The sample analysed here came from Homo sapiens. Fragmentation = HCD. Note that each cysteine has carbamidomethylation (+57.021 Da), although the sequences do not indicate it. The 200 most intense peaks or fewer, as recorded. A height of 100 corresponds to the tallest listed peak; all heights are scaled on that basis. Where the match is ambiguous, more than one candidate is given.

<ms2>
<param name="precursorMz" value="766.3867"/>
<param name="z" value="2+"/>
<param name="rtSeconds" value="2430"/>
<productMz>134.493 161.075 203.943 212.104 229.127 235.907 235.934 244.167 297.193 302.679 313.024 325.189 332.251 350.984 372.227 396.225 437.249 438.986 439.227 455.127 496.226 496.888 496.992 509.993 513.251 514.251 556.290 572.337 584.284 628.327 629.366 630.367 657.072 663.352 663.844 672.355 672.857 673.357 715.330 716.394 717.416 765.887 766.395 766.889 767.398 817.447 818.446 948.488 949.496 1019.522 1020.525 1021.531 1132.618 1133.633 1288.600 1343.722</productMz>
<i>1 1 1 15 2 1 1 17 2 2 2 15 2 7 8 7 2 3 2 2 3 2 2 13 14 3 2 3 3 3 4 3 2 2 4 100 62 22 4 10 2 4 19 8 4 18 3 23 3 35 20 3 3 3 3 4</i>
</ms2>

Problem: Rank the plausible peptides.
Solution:
* GMPNIAMTSGTVQPK - 99%

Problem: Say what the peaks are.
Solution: 244.167 is y(2) | 372.227 is y(3) | 572.337 is y(5) | 629.366 is y(6) | 716.394 is y(7) | 817.447 is y(8) | 948.488 is y(9) | 1019.522 is y(10) | 1132.618 is y(11) | 1343.722 is y(13) | 672.355 is y(13)++ | 513.251 is b(5) | 584.284 is b(6) | 715.330 is b(7) | 1288.600 is b(13) | 663.352 is y(13)-H2O++ | 663.844 is y(13)-NH3++ | 496.226 is b(5)-NH3 | 161.075 is a(2) | 556.290 is a(6) | 212.104 is internal PN | 325.189 is internal PNI | 396.225 is internal PNIA | 514.251 is b(5) isotope | 630.367 is y(6) isotope | 672.857 is y(13)++ isotope | 673.357 is y(13)++ 2nd isotope | 818.446 is y(8) isotope | 949.496 is y(9) isotope | 1020.525 is y(10) isotope | 1021.531 is y(10) 2nd isotope

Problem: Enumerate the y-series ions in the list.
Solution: y2, y3, y5, y6, y7, y8, y9, y10, y11 and y13.

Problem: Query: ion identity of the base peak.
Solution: What appears at m/z 672.355 is y(13)++, namely the last 13 residues (PNIAMTSGTVQPK), charge 2+.

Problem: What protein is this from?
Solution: Clathrin interactor 1 (CLINT1, Q14677), residues 599 to 613.

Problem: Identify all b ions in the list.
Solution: b5, b6, b7 and b13.